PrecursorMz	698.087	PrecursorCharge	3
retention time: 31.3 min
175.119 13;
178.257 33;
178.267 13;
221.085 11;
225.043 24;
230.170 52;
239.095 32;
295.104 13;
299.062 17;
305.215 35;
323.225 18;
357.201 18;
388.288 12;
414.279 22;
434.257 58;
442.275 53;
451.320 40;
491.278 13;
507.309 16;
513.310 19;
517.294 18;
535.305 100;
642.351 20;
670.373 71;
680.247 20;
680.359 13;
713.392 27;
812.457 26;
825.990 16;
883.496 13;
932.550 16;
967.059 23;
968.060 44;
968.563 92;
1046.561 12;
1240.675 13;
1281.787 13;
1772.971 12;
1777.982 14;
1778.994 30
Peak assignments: 305.215: cleaved tag; 357.201: b4++; 414.279: a1+; 442.275: b1+; 451.320: y1+; 513.310: b2+; 642.351: b3+; 713.392: b4+; 812.457: b5+; 825.990: y9++; 883.496: b6+; 1046.561: b7+
Assignment: (tmtpro)-HAEAVAYYK(tmtpro)K(tmtpro), firm
Modified residues: a TMTpro tag on the N-terminus, a TMTpro tag on K9 and a TMTpro tag on K10; Chemical formula: C79[13C]21H157N17[15N]6O24; Calculated mass: 2091.2298 Da; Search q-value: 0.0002; Measured neutral mass: 2091.239 Da

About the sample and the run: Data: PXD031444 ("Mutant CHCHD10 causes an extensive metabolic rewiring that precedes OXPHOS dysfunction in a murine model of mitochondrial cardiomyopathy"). This one is from Mus musculus. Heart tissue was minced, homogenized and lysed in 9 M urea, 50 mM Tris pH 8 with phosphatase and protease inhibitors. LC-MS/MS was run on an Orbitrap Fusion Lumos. Sample conditions: material: heart. The digest was prepared with trypsin. Setup: Orbitrap Fusion Lumos, HCD.